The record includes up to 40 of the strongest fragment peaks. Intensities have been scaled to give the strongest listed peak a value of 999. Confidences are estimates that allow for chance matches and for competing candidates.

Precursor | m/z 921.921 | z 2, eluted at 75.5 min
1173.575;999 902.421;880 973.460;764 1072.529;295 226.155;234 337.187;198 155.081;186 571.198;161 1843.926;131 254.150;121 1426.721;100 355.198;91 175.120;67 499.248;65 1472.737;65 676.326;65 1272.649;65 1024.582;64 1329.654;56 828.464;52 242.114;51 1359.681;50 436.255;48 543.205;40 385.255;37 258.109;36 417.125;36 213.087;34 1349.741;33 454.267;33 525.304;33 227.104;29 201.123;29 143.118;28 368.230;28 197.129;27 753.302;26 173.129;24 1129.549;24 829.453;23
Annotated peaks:
| m/z | ion |
|---|---|
| 155.081 | PG internal |
| 173.129 | VT-28 internal |
| 175.120 | y1 |
| 201.123 | VT internal |
| 227.104 | PE internal |
| 242.114 | SPG internal |
| 254.150 | PGV internal |
| 355.198 | PGVT internal |
| 368.230 | y3-17 |
| 385.255 | y3 |
| 417.125 | b3 |
| 454.267 | PGVTV internal |
| 525.304 | PGVTVA internal |
| 543.205 | a5 |
| 571.198 | b5 |
| 676.326 | y5 |
| 753.302 | b7-18 |
| 902.421 | y7 |
| 973.460 | y8 |
| 1072.529 | y9 |
| 1173.575 | y10 |
| 1272.649 | y11 |
| 1329.654 | y12 |
| 1426.721 | y13 |
Top hit: C(pyrocam)WSPGVTVAPEMC(cam)PIR - 70%
Precursor neutral mass: 1841.827 Da

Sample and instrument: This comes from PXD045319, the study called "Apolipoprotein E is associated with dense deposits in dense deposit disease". Sample from Homo sapiens. Digest: trypsin.